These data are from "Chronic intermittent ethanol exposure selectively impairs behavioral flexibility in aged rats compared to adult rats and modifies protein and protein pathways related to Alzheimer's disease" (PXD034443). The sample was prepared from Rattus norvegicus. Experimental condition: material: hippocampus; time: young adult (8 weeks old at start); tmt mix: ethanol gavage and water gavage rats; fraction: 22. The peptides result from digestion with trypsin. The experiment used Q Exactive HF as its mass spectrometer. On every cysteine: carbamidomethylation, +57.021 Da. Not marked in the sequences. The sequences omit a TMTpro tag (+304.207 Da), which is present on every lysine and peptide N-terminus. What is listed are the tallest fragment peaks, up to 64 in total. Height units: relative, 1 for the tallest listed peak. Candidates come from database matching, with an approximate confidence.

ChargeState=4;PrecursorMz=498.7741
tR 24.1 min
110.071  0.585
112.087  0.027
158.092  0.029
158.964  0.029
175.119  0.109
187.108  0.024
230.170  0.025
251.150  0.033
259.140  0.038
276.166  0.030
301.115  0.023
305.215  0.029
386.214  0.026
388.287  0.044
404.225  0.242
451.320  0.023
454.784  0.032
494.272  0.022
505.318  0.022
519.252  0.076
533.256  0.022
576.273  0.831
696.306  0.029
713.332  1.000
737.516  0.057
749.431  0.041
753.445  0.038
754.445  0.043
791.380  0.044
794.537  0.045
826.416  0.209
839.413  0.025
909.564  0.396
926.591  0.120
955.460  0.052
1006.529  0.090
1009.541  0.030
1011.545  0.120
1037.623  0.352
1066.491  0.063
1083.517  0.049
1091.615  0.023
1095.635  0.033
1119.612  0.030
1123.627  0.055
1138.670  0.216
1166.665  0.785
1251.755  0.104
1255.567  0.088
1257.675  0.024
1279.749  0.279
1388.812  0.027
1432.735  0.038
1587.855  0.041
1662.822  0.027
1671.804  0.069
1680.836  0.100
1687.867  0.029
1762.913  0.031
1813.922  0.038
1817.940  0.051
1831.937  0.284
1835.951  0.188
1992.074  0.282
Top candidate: KGDQELHGDQTR (prob. 0.99)
Modifications: only the fixed ones | Monoisotopic mass: 1991.0681 Da | Explained intensity: 77% | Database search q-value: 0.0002 | Neutral mass: 1991.067 Da
Labelled peaks:
imm. H: 110.07
imm. R-NH3: 112.09
y1-NH3+: 158.09
y1+: 175.12
int LH: 251.15
y2-NH3+: 259.14
y2+: 276.17
int GDQ: 301.12
tag ion: 305.22
y3-H2O+: 386.21
y3+: 404.23
precursor-H2O++++: 494.27
y4+: 519.25
y9-H2O++: 533.26
y5+: 576.27
y6-NH3+: 696.31
y6+: 713.33
b1+: 737.52
b2+: 794.54
y7+: 826.42
b3+: 909.56
y8+: 955.46
b4+: 1037.62
y9-NH3+: 1066.49
y9+: 1083.52
a5+: 1138.67
b5+: 1166.67
a6+: 1251.76
y11+: 1255.57
b6+: 1279.75
precursor+: 1992.07